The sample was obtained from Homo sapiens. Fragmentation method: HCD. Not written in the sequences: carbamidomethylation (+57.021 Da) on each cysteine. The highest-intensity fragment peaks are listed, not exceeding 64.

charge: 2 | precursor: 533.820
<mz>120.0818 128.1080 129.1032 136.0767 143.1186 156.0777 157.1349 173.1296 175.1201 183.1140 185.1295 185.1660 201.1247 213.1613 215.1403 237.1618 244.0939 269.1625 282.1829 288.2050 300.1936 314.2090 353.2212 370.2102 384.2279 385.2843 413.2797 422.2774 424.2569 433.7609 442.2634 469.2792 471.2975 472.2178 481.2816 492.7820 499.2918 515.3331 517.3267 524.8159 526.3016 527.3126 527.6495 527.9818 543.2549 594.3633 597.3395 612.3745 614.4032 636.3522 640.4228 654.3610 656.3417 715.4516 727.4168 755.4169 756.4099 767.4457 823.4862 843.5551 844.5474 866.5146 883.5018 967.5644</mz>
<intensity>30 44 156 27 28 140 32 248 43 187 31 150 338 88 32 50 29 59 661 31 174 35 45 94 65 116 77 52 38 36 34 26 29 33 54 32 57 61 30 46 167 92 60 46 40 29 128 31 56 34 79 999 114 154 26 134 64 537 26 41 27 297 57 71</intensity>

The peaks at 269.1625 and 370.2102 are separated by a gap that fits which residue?
For a gap of 101.0477, the match is threonine (T), with residue mass 101.0477.

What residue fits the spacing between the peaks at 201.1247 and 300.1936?
gap=99.0689; residue=valine (V); residue mass=99.0684

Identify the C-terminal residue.
Histidine (H).

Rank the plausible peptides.
VTVIGAGVTLH
Reliability: very strong, 99%

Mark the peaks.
[(156.08, "y1"), (173.13, "a2"), (183.11, "b2-H2O"), (185.17, "int(VI-CO)"), (201.12, "b2"), (213.16, "int(VI)"), (215.14, "int(TL)"), (269.16, "y2"), (282.18, "b3-H2O"), (300.19, "b3"), (314.21, "int(TVI)"), (370.21, "y3"), (384.23, "y8++"), (385.28, "a4"), (413.28, "b4"), (433.76, "y9++"), (469.28, "y4"), (524.82, "parent-H2O++"), (526.30, "y5"), (597.34, "y6"), (636.35, "y7-H2O"), (654.36, "y7"), (767.45, "y8"), (866.51, "y9"), (967.56, "y10")]

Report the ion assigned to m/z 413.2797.
m/z 413.2797 corresponds to b4, i.e. the first 4 residues (VTVI), charge 1+.

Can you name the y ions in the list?
y1, y2, y3, y4, y5, y6, y7, y8, y9 and y10.

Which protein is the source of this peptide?
Transketolase-like protein 2 (TKTL2, Q9H0I9), residues 507 to 517 (not unique: other genes encoding it, 1).

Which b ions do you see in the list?
b2, b3 and b4.